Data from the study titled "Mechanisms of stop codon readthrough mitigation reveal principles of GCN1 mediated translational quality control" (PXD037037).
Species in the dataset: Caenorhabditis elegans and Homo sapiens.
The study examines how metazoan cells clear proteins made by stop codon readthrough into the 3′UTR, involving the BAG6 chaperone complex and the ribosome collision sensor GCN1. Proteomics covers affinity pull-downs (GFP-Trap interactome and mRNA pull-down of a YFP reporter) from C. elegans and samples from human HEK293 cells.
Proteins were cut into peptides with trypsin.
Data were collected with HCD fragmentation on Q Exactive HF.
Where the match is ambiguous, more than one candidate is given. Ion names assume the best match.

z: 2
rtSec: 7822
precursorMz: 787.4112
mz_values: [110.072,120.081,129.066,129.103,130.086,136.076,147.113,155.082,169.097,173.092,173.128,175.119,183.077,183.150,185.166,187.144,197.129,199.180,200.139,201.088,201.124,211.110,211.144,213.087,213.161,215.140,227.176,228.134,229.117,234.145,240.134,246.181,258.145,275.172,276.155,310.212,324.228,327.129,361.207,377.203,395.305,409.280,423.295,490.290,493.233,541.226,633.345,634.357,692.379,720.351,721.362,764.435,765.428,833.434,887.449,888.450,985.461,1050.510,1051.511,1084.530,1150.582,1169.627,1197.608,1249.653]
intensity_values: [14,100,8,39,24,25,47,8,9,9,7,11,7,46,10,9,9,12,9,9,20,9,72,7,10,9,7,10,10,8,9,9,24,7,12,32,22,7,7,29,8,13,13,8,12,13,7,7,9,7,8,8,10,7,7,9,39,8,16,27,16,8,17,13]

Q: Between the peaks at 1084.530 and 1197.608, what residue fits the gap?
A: Measured gap 113.078 versus residue mass 113.084: a match to leucine or isoleucine (L/I).

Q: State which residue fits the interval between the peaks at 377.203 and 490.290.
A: Measured gap 113.087 versus residue mass 113.084: a match to leucine or isoleucine (L/I).

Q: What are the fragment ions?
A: 129.103 is y1-H2O; 130.086 is y1-NH3; 147.113 is y1; 201.124 is a2; 211.110 is b2-H2O; 229.117 is b2; 258.145 is y2-H2O; 276.155 is y2; 377.203 is y3; 490.290 is y4; 493.233 is b8^2; 985.461 is b8; 1084.530 is b9; 1197.608 is b10

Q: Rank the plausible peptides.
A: DLERDLQDVITEK, very strong, 99%

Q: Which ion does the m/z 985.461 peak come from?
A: m/z 985.461 corresponds to b8, i.e. the first 8 residues (DLERDLQD), charge 1+.

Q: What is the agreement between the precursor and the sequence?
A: Calc. m/z 787.4070, error +5.3 ppm.

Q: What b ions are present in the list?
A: b2, b8, b9 and b10.